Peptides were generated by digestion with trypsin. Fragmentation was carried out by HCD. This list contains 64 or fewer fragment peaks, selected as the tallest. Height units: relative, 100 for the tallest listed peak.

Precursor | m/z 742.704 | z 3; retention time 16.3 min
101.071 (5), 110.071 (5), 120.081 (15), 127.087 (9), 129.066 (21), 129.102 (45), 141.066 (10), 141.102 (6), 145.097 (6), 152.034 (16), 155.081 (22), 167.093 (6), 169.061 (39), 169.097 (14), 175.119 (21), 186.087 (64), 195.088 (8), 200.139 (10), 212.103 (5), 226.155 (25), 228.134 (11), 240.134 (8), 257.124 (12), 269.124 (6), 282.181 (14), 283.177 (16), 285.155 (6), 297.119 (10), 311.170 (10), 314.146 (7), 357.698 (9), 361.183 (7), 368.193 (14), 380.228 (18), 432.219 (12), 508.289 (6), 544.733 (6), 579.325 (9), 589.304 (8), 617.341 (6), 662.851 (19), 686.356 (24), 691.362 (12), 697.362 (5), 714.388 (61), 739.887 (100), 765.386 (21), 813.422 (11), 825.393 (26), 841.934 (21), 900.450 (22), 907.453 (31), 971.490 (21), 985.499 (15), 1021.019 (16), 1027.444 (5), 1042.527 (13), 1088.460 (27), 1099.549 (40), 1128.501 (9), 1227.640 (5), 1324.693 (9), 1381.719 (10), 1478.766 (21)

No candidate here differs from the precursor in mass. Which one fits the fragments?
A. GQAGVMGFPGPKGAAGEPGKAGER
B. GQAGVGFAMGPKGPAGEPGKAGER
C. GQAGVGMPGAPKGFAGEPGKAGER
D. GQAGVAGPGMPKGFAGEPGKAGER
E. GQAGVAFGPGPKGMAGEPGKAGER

Choice A, GQAGVMGFPGPKGAAGEPGKAGER. Count of matched b and y ions: 25 for A, 14 for B, 15 for C, 14 for D and 14 for E.

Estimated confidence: 90%
Fragment ions: 101.07 [Q immonium]; 120.08 [F immonium]; 127.09 [internal-PG-CO]; 129.07 [internal-AG]; 155.08 [internal-PG]; 169.06 [b2-NH3]; 175.12 [y1]; 186.09 [b2]; 200.14 [internal-KA]; 226.16 [internal-PK]; 228.13 [internal-AGV]; 257.12 [b3]; 283.18 [internal-GPK]; 297.12 [b4-NH3]; 314.15 [b4]; 357.70 [y7^2]; 361.18 [y3]; 380.23 [internal-PGPK]; 432.22 [y4]; 508.29 [internal-PGPKGA]; 617.34 [y6]; 662.85 [y14^2]; 691.36 [y15^2]; 697.36 [y7-NH3]; 714.39 [y7]; 739.89 [y16^2]; 813.42 [y17^2]; 825.39 [b19-NH3^2]; 841.93 [y18^2]; 900.45 [y9]; 907.45 [y19^2]; 971.49 [y10]; 985.50 [y21^2]; 1021.02 [y22^2]; 1042.53 [y11]; 1099.55 [y12]; 1227.64 [y13]; 1324.69 [y14]; 1381.72 [y15]; 1478.77 [y16]